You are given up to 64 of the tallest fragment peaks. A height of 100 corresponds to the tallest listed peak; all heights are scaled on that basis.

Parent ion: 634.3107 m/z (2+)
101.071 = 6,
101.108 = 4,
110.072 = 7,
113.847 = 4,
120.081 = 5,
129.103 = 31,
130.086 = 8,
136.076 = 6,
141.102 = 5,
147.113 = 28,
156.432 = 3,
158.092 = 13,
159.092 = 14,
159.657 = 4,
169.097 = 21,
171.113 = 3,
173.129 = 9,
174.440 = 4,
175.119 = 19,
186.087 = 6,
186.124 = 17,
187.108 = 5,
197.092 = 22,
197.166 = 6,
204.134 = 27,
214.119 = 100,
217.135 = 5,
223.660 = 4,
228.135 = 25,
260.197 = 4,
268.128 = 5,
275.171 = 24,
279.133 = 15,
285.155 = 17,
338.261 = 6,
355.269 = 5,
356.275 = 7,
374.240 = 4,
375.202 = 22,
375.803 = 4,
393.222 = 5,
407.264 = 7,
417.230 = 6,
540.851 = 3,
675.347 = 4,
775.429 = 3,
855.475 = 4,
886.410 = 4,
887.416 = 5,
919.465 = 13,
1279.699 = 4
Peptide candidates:
* VNAPFM[Oxidation]M[Oxidation]AVAGK (confidence 0.99)
Modified residues: oxidation on M6 and oxidation on M7
Theoretical neutral mass: 1266.6101 Da
Mass error: -2.5 ppm
Explained intensity: 67%
Backbone bonds with an ion: 7 of 11
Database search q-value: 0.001
Protein match: Elongation factor 1-alpha (SMACR_03426, A0A8S8ZCE2)
Protein positions: 527-538
Neutral mass: 1266.607 Da
Peak identities:
immonium K 101.108
immonium F 120.081
y1-H2O 129.103
y1-NH3 130.086
internal AP-CO 141.102
y1 147.113
internal NA-CO 158.092
internal AP 169.097
internal AV 171.113
internal NA 186.087
a2 186.124
y2-NH3 187.108
b2-NH3 197.092
y2 204.134
b2 214.119
internal VAG 228.135
b3-NH3 268.128
y3 275.171
b3 285.155
y4 374.240
y7-CH4SO 675.347
y8 886.410
y9-CH4SO 919.465

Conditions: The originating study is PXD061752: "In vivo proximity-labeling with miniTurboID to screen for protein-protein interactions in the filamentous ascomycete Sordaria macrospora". Biological source: Sordaria macrospora. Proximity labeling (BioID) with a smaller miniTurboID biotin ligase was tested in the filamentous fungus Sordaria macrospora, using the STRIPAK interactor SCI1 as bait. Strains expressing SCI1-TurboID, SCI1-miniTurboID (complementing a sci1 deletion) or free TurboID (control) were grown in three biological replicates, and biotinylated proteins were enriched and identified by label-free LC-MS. Sample details: material: mycelium, biotin affinity-enriched proteins; medium: Biomalt maize medium. Protease for the digest: trypsin. Note that the instrument was Q Exactive HF. Fragment peaks have been charge-reduced to 1+ wherever their charge could be determined.